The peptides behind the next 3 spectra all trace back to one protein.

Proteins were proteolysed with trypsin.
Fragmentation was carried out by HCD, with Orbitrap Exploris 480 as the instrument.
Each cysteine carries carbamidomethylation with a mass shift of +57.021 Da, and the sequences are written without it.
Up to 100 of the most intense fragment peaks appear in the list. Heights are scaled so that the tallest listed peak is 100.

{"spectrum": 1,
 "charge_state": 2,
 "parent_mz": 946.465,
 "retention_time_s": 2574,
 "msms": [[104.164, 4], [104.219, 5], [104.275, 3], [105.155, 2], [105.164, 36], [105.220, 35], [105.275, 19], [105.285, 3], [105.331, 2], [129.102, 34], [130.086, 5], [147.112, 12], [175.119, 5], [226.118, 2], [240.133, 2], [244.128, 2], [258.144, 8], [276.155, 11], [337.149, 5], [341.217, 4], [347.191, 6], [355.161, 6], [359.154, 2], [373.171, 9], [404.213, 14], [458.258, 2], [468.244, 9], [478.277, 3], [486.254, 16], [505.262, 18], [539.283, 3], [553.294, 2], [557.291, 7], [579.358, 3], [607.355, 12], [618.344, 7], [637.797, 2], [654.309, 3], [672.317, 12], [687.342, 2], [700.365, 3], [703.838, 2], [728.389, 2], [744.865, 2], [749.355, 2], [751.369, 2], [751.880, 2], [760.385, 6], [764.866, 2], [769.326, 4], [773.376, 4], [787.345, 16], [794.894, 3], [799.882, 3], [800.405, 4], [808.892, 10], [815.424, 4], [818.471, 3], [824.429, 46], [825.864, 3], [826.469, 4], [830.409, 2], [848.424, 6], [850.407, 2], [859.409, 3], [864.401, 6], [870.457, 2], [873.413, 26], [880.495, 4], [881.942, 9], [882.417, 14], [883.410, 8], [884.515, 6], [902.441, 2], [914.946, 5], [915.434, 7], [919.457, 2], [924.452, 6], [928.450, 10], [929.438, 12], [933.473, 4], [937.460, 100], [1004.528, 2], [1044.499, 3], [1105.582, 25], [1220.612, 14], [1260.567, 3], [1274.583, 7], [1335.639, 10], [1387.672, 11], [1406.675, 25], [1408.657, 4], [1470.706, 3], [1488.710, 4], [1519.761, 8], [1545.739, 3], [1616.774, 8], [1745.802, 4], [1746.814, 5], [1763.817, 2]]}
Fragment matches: y1 (147.112); y2 (276.155); y3 (347.191); y4 (404.213); y5 (505.262); y6 (618.344); y8 (848.424); y9 (1004.528); y10 (1105.582); y10(2+) (553.294); y11 (1220.612); y12 (1335.639); y13 (1406.675); y13(2+) (703.838); y14 (1519.761); y14(2+) (760.385); y15(2+) (824.429); y16(2+) (881.942); b3 (373.171); b4 (486.254); b5 (557.291); b6 (672.317); b7 (787.345); b9 (1044.499); b11 (1274.583); b11(2+) (637.797); b12 (1387.672); b13 (1488.710); b13(2+) (744.865); b14 (1545.739); b14(2+) (773.376); b15 (1616.774); b15(2+) (808.892); b16 (1745.802); b16(2+) (873.413); y1-H2O (129.102); y1-NH3 (130.086); y2-H2O (258.144); y14-H2O(2+) (751.369); y15-H2O(2+) (815.424); b3-H2O (355.161); b4-H2O (468.244); b5-H2O (539.283); b6-H2O (654.309); b7-H2O (769.326); b13-H2O (1470.706); b14-NH3(2+) (764.866); b15-H2O(2+) (799.882); b16-H2O(2+) (864.401); a4 (458.258); parent-H2O(2+) (937.460); DK internal (244.128); TGAE internal (359.154); b16+i (1746.814)
Leading candidate: EDKIADDTRTEITGAEK, probability 99%

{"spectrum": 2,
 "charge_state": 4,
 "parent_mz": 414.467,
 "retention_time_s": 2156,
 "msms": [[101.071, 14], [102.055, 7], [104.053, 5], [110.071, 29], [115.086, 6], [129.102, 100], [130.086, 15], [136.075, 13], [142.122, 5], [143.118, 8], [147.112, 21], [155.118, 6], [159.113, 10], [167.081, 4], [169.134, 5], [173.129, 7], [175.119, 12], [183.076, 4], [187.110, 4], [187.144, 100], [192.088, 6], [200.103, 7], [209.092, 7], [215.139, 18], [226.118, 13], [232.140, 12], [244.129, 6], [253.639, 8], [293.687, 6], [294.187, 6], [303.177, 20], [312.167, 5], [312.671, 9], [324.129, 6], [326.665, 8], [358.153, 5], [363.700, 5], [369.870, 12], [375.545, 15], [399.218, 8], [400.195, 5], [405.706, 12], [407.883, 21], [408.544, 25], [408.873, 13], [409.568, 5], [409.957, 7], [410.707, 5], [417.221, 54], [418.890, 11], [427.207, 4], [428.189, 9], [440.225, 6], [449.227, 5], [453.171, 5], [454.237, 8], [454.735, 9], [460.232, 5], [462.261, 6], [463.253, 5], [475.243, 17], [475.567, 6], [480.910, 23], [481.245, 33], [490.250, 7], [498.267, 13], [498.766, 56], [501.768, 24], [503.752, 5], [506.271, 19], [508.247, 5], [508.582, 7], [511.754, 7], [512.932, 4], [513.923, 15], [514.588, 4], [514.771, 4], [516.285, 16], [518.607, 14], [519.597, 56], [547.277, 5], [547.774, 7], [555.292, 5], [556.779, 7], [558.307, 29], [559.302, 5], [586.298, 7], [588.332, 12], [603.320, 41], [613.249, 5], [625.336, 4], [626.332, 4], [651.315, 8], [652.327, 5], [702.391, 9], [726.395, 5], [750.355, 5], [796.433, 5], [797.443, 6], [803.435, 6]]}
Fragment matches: y1 (175.119); y2 (232.140); y3 (303.177); y4 (417.221); y5 (516.285); y6 (603.320); y7 (702.391); y8 (803.435); y11(2+) (559.302); y12(3+) (418.890); y14(3+) (480.910); y15(3+) (518.607); b2 (215.139); b14(3+) (475.243); y4-NH3 (400.195); y6-NH3 (586.298); a2 (187.144); GEH internal (324.129); GEHE internal (453.171); E immonium (102.055); H immonium (110.071); y14(3+)+i (481.245)
Leading candidate: TLGEHEGKTVSVNAGR, probability 99%

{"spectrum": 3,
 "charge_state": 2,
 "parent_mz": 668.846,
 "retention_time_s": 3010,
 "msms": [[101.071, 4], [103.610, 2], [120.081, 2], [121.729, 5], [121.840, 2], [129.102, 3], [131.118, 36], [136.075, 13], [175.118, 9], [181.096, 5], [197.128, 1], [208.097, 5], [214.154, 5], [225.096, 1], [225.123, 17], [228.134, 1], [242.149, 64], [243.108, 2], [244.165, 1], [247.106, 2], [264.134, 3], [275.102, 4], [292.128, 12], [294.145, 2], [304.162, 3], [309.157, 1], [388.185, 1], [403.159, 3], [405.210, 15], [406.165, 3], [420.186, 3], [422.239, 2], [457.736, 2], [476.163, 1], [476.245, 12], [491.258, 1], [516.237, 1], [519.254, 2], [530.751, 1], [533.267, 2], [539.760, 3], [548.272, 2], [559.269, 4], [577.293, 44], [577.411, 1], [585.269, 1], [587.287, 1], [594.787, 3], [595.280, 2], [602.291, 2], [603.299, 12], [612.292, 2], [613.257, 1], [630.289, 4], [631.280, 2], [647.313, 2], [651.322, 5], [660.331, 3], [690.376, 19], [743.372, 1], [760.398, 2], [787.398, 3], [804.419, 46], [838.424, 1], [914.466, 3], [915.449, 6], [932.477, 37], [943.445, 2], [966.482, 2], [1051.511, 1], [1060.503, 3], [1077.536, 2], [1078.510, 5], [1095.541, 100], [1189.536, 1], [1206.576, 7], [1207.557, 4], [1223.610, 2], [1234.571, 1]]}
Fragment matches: y1 (175.118); y2 (304.162); y4 (476.245); y5 (577.293); y6 (690.376); y7 (804.419); y9 (1095.541); y9(2+) (548.272); y10 (1223.610); b2 (242.149); b3 (405.210); b4 (533.267); b5 (647.313); b6 (760.398); b8 (932.477); y7-NH3 (787.398); y8-H2O(2+) (457.736); y9-H2O (1077.536); y9-NH3 (1078.510); y9-NH3(2+) (539.760); y10-NH3 (1206.576); y10-H2O(2+) (603.299); b2-NH3 (225.123); b3-NH3 (388.185); b5-NH3 (630.289); b6-NH3 (743.372); b8-H2O (914.466); b8-NH3 (915.449); a2 (214.154); parent-NH3(2+) (660.331); NI internal (228.134); QN internal (243.108); QY-CO internal (264.134); QY internal (292.128); QYQ internal (420.186); YQNI internal (519.254); Q immonium (101.071); Y immonium (136.075)
Leading candidate: LQYQNITATER, probability 99%

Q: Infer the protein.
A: DNA topoisomerase 1 (topA, A0AB37MI84, Bacteroides intestinalis).

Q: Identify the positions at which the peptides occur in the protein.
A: LQYQNITATER (431-441), EDKIADDTRTEITGAEK (501-517), TLGEHEGKTVSVNAGR (655-670).

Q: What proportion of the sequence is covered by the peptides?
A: 44 of its 785 residues (6%).